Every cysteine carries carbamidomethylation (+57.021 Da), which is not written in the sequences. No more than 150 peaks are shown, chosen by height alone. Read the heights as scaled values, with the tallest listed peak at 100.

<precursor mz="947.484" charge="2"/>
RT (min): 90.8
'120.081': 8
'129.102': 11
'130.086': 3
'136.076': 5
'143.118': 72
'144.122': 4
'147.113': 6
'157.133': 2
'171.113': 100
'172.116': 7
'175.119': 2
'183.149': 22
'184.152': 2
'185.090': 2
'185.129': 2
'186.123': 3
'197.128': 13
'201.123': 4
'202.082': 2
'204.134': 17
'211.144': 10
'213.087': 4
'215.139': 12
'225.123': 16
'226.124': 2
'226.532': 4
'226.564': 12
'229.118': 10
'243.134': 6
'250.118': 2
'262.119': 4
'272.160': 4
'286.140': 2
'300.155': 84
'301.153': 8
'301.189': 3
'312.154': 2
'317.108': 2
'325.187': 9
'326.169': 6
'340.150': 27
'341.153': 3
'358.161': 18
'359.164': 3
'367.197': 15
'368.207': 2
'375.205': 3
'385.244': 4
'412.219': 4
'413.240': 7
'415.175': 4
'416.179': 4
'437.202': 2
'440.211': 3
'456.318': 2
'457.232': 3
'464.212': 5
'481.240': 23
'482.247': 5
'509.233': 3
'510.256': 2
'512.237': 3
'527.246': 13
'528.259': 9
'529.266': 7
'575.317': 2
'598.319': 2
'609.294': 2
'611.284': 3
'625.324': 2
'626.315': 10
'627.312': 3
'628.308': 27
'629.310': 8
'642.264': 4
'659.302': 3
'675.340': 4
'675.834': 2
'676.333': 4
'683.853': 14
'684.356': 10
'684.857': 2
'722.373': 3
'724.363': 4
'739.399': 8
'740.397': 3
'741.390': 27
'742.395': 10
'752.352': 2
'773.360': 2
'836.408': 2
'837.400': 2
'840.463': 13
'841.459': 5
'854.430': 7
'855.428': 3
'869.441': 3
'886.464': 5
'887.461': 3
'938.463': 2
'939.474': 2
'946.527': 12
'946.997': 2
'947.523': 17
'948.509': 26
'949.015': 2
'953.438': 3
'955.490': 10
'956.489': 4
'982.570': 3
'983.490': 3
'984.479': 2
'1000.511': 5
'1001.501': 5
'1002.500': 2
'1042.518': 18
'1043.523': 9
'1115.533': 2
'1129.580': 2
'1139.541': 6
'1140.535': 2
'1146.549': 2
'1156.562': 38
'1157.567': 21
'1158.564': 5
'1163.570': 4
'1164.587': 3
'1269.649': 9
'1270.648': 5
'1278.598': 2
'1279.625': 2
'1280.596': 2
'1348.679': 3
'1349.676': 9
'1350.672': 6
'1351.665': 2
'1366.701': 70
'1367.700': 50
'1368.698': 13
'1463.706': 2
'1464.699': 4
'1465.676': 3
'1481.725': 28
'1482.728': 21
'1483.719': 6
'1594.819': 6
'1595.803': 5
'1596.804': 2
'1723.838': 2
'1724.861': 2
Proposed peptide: AVEIDPINSDVLFNYGK (near certain, 99%)
Formula: C86H132N20O28
Calculated mass: 1892.9520 Da
Intensity explained: 80%
Cleavages seen: 15 of 16
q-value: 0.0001
Protein: Glycosyltransferase (Ferpe_1848, H9UEF5)
Location: 59-75
Neutral mass: 1892.953 Da
Peak identities: 147.11 [y1], 204.13 [y2], 367.20 [y3], 481.24 [y4], 628.31 [y5], 741.39 [y6], 840.46 [y7], 955.49 [y8], 1042.52 [y9], 1156.56 [y10], 1269.65 [y11], 1366.70 [y12], 683.85 [y12++], 1481.73 [y13], 1594.82 [y14], 1723.84 [y15], 171.11 [b2], 300.16 [b3], 413.24 [b4], 625.32 [b6], 939.47 [b9], 129.10 [y1-H2O], 130.09 [y1-NH3], 186.12 [y2-H2O], 464.21 [y4-NH3], 611.28 [y5-NH3], 724.36 [y6-NH3], 1139.54 [y10-NH3], 1348.68 [y12-H2O], 1349.68 [y12-NH3], 675.34 [y12-NH3++], 1463.71 [y13-H2O], 1464.70 [y13-NH3], 510.26 [b5-H2O], 143.12 [a2], 272.16 [a3], 385.24 [a4], 183.15 [int PI-CO], 185.09 [int DP-CO], 201.12 [int VE-CO], 202.08 [int NS], 211.14 [int PI], 213.09 [int DP], 215.14 [int EI-CO], 225.12 [int EI-H2O], 229.12 [int VE], 243.13 [int EI], 262.12 [int FN], 317.11 [int NSD], 325.19 [int PIN], 326.17 [int IDP], 340.15 [int EID-H2O], 358.16 [int EID], 375.21 [int LFN], 412.22 [int PINS], 416.18 [int NSDV], 440.21 [int DPIN], 457.23 [int VEID], 527.25 [int PINSD], 626.32 [int PINSDV], 120.08 [immonium F], 136.08 [immonium Y], 144.12 [a2 isotope], 172.12 [b2 isotope], 184.15 [int PI-CO isotope], 226.12 [int EI-H2O isotope], 341.15 [int EID-H2O isotope], 359.16 [int EID isotope], 482.25 [y4 isotope], 629.31 [y5 isotope], 684.36 [y12++ isotope], 684.86 [y12++ 2nd isotope], 742.40 [y6 isotope], 841.46 [y7 isotope], 956.49 [y8 isotope], 1043.52 [y9 isotope], 1140.54 [y10-NH3 isotope], 1157.57 [y10 isotope], 1158.56 [y10 2nd isotope], 1270.65 [y11 isotope], 1350.67 [y12-NH3 isotope], 1351.67 [y12-NH3 2nd isotope], 1367.70 [y12 isotope], 1368.70 [y12 2nd isotope], 1482.73 [y13 isotope], 1483.72 [y13 2nd isotope]

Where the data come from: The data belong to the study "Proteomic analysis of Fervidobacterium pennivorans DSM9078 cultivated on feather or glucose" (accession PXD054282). The sample originates from Fervidobacterium pennivorans DSM 9078. The sample: strain: DSM 9078; genome: CP003260. Digestion was done with trypsin. The data come from Orbitrap Exploris 480.